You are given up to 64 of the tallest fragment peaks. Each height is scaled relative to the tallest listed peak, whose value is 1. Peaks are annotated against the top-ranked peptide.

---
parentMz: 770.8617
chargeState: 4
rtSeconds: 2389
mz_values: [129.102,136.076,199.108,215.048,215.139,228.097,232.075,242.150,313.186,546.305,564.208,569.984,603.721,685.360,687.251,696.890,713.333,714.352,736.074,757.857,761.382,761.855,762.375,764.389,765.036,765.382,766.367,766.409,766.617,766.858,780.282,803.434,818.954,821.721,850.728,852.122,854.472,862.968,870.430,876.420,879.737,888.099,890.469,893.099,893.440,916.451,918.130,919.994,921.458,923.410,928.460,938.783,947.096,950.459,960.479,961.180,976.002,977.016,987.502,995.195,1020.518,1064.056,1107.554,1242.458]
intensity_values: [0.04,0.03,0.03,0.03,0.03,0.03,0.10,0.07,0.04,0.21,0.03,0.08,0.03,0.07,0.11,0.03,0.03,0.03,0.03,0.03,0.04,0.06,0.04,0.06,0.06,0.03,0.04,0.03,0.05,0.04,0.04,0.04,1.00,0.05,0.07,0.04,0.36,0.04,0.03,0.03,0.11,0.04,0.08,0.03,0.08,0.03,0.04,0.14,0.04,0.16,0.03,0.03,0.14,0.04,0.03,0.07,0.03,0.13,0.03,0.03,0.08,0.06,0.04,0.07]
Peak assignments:
* 232.075 = b2
* 313.186 = int. KSP
* 546.305 = y14^3
* 564.208 = b6
* 569.984 = y15^3
* 696.890 = y12^2
* 766.367 = p-H2O^4
* 766.617 = p-H2O^4 isotope
* 780.282 = b8
* 818.954 = y14^2
* 854.472 = y15^2
* 919.994 = y16^2
* 950.459 = y27^3
* 977.016 = y17^2
* 1064.056 = y19^2
* 1107.554 = y20^2
* 1242.458 = b13
Top candidate: AC[+57.0215]STGSSESSSSNMAPFC[+57.0215]VLSPVKSPHLR
Reliability: 90%
Lower-ranked matches: none
Theoretical neutral mass: 3079.4161 Da
Mass error: +0.5 ppm
Bond coverage: 10 of 28
Measured neutral mass: 3079.418 Da
Order not fixed by the main ion series: A1-C2, S3-S6, S7-E8, P16-F17, C18-R29

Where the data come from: Tandem mass spectra were obtained by HCD. Sample: chemically synthesised peptides.